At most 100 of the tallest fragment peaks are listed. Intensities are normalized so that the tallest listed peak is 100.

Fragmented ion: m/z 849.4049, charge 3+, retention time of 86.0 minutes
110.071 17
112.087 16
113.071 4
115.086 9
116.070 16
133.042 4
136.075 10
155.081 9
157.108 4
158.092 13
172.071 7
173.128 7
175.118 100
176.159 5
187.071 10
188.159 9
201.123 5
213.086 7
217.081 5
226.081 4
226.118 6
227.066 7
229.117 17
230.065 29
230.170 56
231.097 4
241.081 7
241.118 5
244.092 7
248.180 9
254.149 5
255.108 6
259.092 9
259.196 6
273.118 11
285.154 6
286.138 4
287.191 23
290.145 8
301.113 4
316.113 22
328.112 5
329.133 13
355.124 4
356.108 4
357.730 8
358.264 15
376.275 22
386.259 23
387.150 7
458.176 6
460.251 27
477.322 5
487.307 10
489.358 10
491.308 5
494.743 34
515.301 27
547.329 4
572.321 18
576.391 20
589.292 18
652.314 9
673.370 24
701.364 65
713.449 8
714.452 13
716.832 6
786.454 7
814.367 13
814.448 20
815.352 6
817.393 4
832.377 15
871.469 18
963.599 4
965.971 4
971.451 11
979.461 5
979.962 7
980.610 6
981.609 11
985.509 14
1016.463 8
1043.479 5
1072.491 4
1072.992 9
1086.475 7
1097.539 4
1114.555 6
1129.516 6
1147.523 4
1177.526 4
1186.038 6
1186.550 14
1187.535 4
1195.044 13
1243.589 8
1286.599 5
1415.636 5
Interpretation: [+229.1629]-GVEGELGNEESLDRNEEGLDR, good
Molecular formula: C100[13C]4H169N30[15N]O43; Error: -6.5 ppm; Share of listed intensity explained: 69%; Bond coverage: 17 of 20; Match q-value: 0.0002; Residues the ladder does not order: S11-D13, N15-E16
Identified fragments: 112.087 is R-NH3 immonium, 157.108 is y1-H2O+, 158.092 is y1-NH3+, 172.071 is internal GN, 173.128 is internal SL-CO, 175.118 is y1+, 187.071 is internal EG, 201.123 is internal SL, 217.081 is internal ES, 226.081 is internal NE-H2O, 229.117 is internal VE, 230.170 is whole tag, 231.097 is internal EE-CO, 241.081 is internal EE-H2O, 244.092 is internal NE, 259.092 is internal EE, 259.196 is a1+, 273.118 is y2-NH3+, 285.154 is internal LGN, 286.138 is internal VEG, 287.191 is b1+, 290.145 is y2+, 301.113 is internal GNE, 316.113 is internal EGE, 358.264 is a2+, 386.259 is b2+, 460.251 is y4+, 487.307 is a3+, 494.743 is y8++, 515.301 is b3+, 572.321 is b4+, 589.292 is y5+, 652.314 is y11++, 673.370 is a5+, 701.364 is b5+, 716.832 is y12++, 786.454 is a6+, 814.367 is y7-H2O+, 814.448 is b6+, 815.352 is y7-NH3+, 832.377 is y7+, 871.469 is b7+, 971.451 is y8-NH3+, 979.461 is b16++, 979.962 is b16++ iso1, 985.509 is b8+, 1016.463 is y18++, 1072.491 is b18++, 1072.992 is b18++ iso1, 1086.475 is y9-NH3+, 1114.555 is b9+, 1186.550 is b20++, 1243.589 is b10+, 1286.599 is y11-NH3+, 1415.636 is y12-NH3+

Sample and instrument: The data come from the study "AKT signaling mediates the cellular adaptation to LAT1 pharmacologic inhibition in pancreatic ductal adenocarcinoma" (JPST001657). Organism of origin: Homo sapiens. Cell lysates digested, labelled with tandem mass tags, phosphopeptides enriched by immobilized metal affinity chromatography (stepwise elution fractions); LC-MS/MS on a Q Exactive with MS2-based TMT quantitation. Conditions of this sample: strain: MIA PaCa-2; material: cells. Protease used: trypsin. Run on Q Exactive.